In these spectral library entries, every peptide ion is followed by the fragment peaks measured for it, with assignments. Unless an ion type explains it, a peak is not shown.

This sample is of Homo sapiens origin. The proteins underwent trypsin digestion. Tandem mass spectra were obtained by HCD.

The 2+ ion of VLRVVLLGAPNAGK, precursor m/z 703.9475
921.63   1000 <b9>;
486.27   655 <y5>;
793.57   283 <b7>;
893.63   280 <a9>;
204.14   248 <y2>;
614.33   233 <y7>;
275.17   205 <y3>;
1203.77   202 <b12>;
850.60   173 <b8>;
1132.73   163 <b11>;
680.49   157 <b6>;
469.24   153 <y5-17>;
212.10   143 <PN internal>;
695.44   135 <p-17^2>;
1175.77   134 <a12>;
1260.79   132 <b13>;
129.10   129 <y1-18>;
727.42   123 <y8>;
283.14   116 <APN internal>;
567.40   102 <b5>;
147.11   97 <y1>;
369.26   87 <b3>;
557.31   80 <y6>;
840.51   68 <y9>;
694.95   67 <p-18^2>;
1038.64   57 <y11>;
340.16   54 <GAPN internal>;
186.13   53 <y2-18>;
130.09   49 <y1-17>;
765.58   47 <a7>;
602.39   44 <b12^2>;
389.22   39 <y4>;
372.19   35 <y4-17>;
468.33   34 <b4>;
1104.74   33 <a11>;
652.49   32 <a6>;
939.57   29 <y10>;
352.24   28 <b3-17>;
184.11   27 <PN-28 internal>;
451.31   25 <b4-17>;
461.32   25 <b9^2>;
550.37   13 <b5-17>;
185.17   13 <a2>;
663.46   12 <b6-17>;
213.16   12 <b2>;
654.41   11 <y13^2>
Conf.: 99%

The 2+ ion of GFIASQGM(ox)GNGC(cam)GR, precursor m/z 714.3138
318.18   1000 <b3>;
824.31   802 <y8>;
205.10   760 <b2>;
1039.41   641 <y10>;
1110.43   509 <y11>;
620.25   483 <y6>;
1046.44   306 <y11-64>;
952.37   284 <y9>;
449.19   260 <y4>;
389.22   176 <b4>;
232.14   153 <y2>;
555.73   149 <y11^2>;
177.10   141 <a2>;
1022.37   121 <y10-17>;
175.12   109 <y1>;
120.08   88 <imm(F)>;
546.72   86 <y11-18^2>;
361.22   83 <a4>;
101.07   81 <imm(Q)>
Conf.: 99%

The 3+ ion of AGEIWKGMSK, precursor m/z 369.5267
129.10   1000 <y1-18>;
736.38   676 <y6>;
159.09   675 <imm(W)>;
422.21   670 <y4>;
550.30   531 <y5>;
147.11   453 <y1>;
129.07   421 <b2>;
234.14   360 <y2>;
130.09   343 <y1-17>;
102.06   291 <imm(E)>;
425.24   288 <y7^2>;
101.07   285 <a2>;
518.27   273 <y9^2>;
849.46   188 <y7>;
480.75   143 <y8-18^2>;
258.11   141 <b3>;
300.15   131 <GEI internal>;
216.13   130 <y2-18>;
404.20   94 <y4-18>;
360.18   80 <y6-17^2>;
718.37   71 <y6-18>;
489.76   71 <y8^2>;
365.18   69 <y3>;
509.26   59 <y9-18^2>;
104.05   57 <imm(M)>;
532.29   56 <y5-18>
Conf.: 99%

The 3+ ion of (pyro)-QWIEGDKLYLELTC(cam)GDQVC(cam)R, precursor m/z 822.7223
894.36   1000 <y7>;
734.33   876 <y6>;
995.41   876 <y8>;
136.08   722 <imm(Y)>;
562.28   545 <y4>;
953.47   479 <b8>;
1108.49   350 <y9>;
175.12   313 <y1>;
335.15   311 <y2>;
1116.54   311 <b9>;
243.13   303 <IE internal>;
215.14   265 <LT internal>;
411.20   265 <b3>;
677.31   226 <y5>;
1237.53   172 <y10>;
434.22   164 <y3>;
318.12   164 <y2-17>;
133.04   149 <imm(C(cam))>;
298.12   142 <b2>;
383.21   136 <a3>;
461.15   121 <C(cam)GDQ internal>;
414.24   119 <GDKL internal>;
270.12   118 <a2>;
333.09   116 <C(cam)GD internal>;
540.25   112 <b4>;
412.18   105 <b7-17^2>;
1350.61   103 <y11>;
187.14   99 <LT-28 internal>;
1358.67   95 <b11>
Conf.: 99%

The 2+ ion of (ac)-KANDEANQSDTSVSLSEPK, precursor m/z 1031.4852
244.17   1000 <y2>;
660.36   336 <y6>;
460.24   258 <y4>;
1022.47   256 <p-18^2>;
1149.57   228 <y11>;
947.51   162 <y9>;
1391.67   159 <y13>;
226.15   149 <y2-18>;
355.20   145 <y3-18>;
1277.61   144 <y12>;
1463.71   130 <y14+i>;
846.46   130 <y8>;
471.22   124 <b4>;
129.10   111 <y1-18>;
1062.53   105 <y10>;
1462.70   102 <y14>;
1591.73   96 <y15>;
147.11   95 <y1>;
573.32   90 <y5>;
1800.77   83 <b17-18>;
759.43   69 <y7>;
356.19   61 <b3>;
430.16   60 <ANDE internal>;
242.15   37 <b2>;
913.41   34 <b8>;
583.23   32 <b5-17>;
896.37   32 <b8-17>;
671.30   32 <b6>;
245.08   30 <DE internal>;
373.21   29 <y3>;
600.27   29 <b5>;
224.14   27 <b2-18>;
1689.74   27 <b16>;
1574.71   27 <y15-17>;
1471.63   25 <b14-18>
Conf.: 99%